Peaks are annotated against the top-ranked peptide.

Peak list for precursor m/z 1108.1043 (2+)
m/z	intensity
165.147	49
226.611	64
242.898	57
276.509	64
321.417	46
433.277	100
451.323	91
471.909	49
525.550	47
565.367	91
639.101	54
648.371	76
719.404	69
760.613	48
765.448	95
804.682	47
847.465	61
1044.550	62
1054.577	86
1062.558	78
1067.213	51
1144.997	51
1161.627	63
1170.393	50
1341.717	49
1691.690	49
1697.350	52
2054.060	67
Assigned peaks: 451.32 (y1 +K(tmtpro)) | 565.37 (y2 +N) | 765.45 (y4 +AE) | 1054.58 (y7 +STT) | 433.28 (b1 +(tmtpro)-Q) | 648.37 (b3 +QS) | 719.40 (b4 +A) | 847.47 (b5 +Q) | 1062.56 (b7 +SQ) | 1161.63 (b8 +V) | 1044.55 (b7-H2O)
Rank 1: (tmtpro)-QQSAQSQVSTTAENK(tmtpro)
Confidence: very strong
Modified residues: a TMTpro tag on the N-terminus and a TMTpro tag on K15
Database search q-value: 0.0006
Organism: Mus musculus
Measured neutral mass: 2214.194 Da
Order not fixed by the main ion series: Q2-S3, S6-Q7, S9-T11, A12-E13

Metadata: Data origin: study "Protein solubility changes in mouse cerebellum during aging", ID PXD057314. Derived from Mus musculus. The sample: run type: fraction series; material: cerebellum; fraction: 54. Digestion protease: trypsin. Instrument = Orbitrap Exploris 480; fragmentation = HCD.